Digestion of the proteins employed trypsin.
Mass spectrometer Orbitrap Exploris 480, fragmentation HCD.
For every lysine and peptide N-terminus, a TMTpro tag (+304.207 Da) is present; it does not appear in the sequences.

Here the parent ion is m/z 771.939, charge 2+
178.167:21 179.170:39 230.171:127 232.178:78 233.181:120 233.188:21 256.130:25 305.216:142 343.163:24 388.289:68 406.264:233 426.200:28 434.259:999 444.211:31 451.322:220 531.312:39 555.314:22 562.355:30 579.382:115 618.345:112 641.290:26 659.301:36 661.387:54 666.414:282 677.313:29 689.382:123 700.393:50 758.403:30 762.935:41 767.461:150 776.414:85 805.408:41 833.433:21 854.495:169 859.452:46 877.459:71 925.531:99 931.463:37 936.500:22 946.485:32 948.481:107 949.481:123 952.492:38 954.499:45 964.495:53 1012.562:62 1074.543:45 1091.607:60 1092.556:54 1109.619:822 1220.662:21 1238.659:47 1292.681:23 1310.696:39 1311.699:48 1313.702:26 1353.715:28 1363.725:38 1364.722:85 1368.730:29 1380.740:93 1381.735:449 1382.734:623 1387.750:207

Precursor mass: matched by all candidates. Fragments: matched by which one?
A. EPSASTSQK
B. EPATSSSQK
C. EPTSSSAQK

Option A: EPSASTSQK. Ion types: b and y; matched: 17 for A, 11 for B and 9 for C.

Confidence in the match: confident
Fragment assignments:
434.259	b1+
1109.619	y8+
666.414	y3+
406.264	a1+
451.322	y1+
854.495	y5+
767.461	y4+
305.216	intact tag
689.382	b4+
579.382	y2+
618.345	b3+
925.531	y6+
776.414	b5+
877.459	b6+
1012.562	y7+
1091.607	y8-H2O+
1092.556	b8+
661.387	a4+
964.495	b7+
859.452	b6-H2O+
1074.543	b8-H2O+
762.935	parent-H2O++
531.312	b2+
946.485	b7-H2O+
444.211	int(PSAST)
758.403	b5-H2O+
562.355	y2-NH3+
256.130	int(PSA)
343.163	int(PSAS)
555.314	y8++
936.500	a7+